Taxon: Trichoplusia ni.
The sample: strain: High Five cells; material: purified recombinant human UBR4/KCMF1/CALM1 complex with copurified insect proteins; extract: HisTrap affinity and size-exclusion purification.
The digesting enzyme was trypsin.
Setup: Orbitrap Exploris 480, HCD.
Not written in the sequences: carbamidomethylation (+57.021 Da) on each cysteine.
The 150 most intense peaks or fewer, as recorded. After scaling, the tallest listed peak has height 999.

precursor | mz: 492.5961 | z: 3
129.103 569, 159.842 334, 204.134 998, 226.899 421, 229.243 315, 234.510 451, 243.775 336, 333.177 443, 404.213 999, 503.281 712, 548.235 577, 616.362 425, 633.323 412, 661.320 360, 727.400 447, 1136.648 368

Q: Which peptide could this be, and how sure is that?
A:
1. TPYDALAQLVAEGK (firm)

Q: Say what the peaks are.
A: 404.213: y4, 204.134: y2, 503.281: y5, 548.235: b5, 129.103: y1-H2O, 727.400: y7-NH3, 333.177: y3, 616.362: y6, 633.323: a6, 661.320: b6

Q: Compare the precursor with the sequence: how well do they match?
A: The theoretical m/z is 492.5962, which gives an error of -0.2 ppm.

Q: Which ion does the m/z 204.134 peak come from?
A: The identity of the m/z 204.134 peak is y2: the last 2 residues (GK), charge 1+.